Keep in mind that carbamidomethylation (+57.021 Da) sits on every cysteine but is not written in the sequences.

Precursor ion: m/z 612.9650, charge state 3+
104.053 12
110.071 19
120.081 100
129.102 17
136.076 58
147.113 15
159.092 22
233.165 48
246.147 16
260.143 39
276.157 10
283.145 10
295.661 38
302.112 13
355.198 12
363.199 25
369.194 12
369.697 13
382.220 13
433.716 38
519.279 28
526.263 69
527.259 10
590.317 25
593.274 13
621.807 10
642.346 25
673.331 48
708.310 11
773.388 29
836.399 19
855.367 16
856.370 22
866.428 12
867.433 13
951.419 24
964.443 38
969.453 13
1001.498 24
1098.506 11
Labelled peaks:
120.081  imm. F
526.263  y(4)
136.076  imm. Y
673.331  y(5)
773.388  b(7)
642.346  b(6)
363.199  y(3)
1001.498  b(9)
951.419  y(7)
836.399  y(6)
104.053  imm. M
Top hit: KLAEEAMLDYFYSTR (99%)
Mods: none; Chemical formula: C83H125N19O26S; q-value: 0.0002; Order taken from the database: K1-A6, S13-R15
Another precursor seems to contribute: RPQHAFEIFDWMEK [z=3] - y(1) 147.113, y(2) 276.157, b(3) 382.220, b(4) 519.279, b(5) 590.317, y(4) 593.274, y(6) 855.367, b(7) 866.428

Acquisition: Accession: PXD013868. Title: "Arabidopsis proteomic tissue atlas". Organism(s): Arabidopsis thaliana. Digestion: trypsin. Note that the data were acquired on Q Exactive HF with HCD fragmentation.